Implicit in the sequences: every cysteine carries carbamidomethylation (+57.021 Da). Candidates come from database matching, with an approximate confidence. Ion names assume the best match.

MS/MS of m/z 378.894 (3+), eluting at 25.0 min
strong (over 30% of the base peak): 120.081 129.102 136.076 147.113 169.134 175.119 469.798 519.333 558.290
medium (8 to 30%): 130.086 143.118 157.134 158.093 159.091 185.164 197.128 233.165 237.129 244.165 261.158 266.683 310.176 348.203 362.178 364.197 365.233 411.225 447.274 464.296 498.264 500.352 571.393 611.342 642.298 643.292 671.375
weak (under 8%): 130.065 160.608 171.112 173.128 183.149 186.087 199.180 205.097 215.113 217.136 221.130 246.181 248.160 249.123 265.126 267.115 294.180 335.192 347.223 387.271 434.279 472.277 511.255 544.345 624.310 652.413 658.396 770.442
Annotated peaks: 120.081: Imm-F | 129.102: y1-H2O+ | 130.086: y1-NH3+ | 136.076: Imm-Y | 147.113: y1+ | 310.176: y2+ | 347.223: b3-H2O+ | 348.203: b3-NH3+ | 365.233: b3+ | 411.225: y3+ | 447.274: b4-NH3+ | 464.296: b4+ | 558.290: y4+ | 671.375: y5+ | 770.442: y6+
Proposed peptide: KVHVIFTYK
Est. probability: 99%
Bonds covered: 6 of 8 | Precursor neutral mass: 1133.660 Da

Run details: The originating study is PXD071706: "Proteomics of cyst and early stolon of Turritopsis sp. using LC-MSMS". Recorded for this sample: organism: Turritopsis sp; material: early stolon; treatment: mechanical injury. Proteolytic enzyme: trypsin. These are HCD spectra acquired on LTQ Orbitrap.